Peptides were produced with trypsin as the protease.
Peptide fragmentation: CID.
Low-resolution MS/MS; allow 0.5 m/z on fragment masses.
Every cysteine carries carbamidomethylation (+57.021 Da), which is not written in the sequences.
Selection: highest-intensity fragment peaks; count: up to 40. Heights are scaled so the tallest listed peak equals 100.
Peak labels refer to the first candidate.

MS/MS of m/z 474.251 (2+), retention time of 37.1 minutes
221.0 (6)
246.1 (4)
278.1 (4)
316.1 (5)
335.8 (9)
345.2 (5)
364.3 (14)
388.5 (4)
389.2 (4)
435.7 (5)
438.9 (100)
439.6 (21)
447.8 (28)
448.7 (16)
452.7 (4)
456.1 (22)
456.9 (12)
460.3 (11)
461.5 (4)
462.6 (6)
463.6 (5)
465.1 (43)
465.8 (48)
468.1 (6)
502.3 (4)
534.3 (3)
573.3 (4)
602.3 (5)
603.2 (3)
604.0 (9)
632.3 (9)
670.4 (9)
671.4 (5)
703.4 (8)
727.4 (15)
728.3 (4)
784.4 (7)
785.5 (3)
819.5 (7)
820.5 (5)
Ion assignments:
m/z 246.1: y2
m/z 345.2: y3
m/z 460.3: y4
m/z 573.3: y5
m/z 670.4: y6
m/z 335.8: y6++
m/z 727.4: y7
m/z 364.3: y7++
m/z 784.4: y8
m/z 221.0: b2
m/z 278.1: b3
m/z 465.1: p-H2O++
m/z 671.4: y6 M+1
m/z 728.3: y7 M+1
m/z 785.5: y8 M+1
Candidates, best first:
  YGGPLDVAR	very high
Chemical formula: C42H66N12O13; Theoretical neutral mass: 946.4872 Da; Backbone bonds with an ion: 7 of 8; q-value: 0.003; Precursor neutral mass: 946.487 Da; Stretches of unproven order: A8-R9